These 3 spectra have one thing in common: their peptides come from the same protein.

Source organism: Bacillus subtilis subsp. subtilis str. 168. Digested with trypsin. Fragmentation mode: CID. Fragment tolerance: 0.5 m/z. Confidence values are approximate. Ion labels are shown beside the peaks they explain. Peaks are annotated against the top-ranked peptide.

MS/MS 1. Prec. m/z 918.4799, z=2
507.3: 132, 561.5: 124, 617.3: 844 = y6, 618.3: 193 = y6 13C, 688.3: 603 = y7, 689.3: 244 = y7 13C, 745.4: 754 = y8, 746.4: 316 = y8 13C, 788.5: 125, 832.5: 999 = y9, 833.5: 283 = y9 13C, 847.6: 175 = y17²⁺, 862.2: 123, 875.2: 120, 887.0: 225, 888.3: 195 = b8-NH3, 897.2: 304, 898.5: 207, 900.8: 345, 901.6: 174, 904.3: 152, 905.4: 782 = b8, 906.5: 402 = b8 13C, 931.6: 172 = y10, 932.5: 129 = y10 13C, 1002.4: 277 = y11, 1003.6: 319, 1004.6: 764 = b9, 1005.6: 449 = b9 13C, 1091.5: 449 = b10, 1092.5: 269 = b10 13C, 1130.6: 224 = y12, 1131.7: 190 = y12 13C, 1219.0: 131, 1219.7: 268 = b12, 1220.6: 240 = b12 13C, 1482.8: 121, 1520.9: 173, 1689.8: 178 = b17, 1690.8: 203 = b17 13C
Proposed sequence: [Carbamyl]-VIVSTYQAVSGAGNEAVK
Confidence: fairly confident, 90%

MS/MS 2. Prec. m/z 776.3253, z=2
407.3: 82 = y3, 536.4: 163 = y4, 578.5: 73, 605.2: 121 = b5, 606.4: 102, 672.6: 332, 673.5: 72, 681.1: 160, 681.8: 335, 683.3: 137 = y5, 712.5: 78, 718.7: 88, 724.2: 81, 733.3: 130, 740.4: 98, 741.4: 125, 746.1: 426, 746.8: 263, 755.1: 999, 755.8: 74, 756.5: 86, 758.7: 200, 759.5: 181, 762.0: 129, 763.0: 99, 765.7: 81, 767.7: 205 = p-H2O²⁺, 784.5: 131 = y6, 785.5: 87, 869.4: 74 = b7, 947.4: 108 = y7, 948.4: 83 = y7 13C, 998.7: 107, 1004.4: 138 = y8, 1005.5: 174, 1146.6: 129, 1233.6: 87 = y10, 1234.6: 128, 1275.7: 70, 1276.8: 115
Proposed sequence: [Carbamyl]-FQDNGYTFEEMK
Confidence: fairly confident, 90%

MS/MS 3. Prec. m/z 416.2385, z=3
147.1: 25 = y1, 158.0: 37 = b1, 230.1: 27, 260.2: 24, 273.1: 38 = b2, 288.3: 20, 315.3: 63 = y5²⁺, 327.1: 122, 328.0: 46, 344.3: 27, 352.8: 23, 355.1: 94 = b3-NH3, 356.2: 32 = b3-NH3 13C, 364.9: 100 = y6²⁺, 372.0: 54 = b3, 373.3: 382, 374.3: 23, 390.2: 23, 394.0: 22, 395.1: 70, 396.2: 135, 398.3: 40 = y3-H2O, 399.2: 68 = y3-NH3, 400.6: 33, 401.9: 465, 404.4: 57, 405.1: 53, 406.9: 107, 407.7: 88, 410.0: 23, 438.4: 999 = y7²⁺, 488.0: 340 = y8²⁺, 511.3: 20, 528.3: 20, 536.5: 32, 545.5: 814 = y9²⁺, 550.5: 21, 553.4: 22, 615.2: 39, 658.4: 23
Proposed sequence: [Carbamyl]-NDVFVGRIRK
Confidence: fairly confident, 85%

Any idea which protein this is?
Aspartate-semialdehyde dehydrogenase (asd, Q04797).

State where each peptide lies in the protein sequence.
VIVSTYQAVSGAGNEAVK (151-168), FQDNGYTFEEMK (210-221), NDVFVGRIRK (299-308).

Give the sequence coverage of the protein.
Covered: 40 of 346 residues = 12%.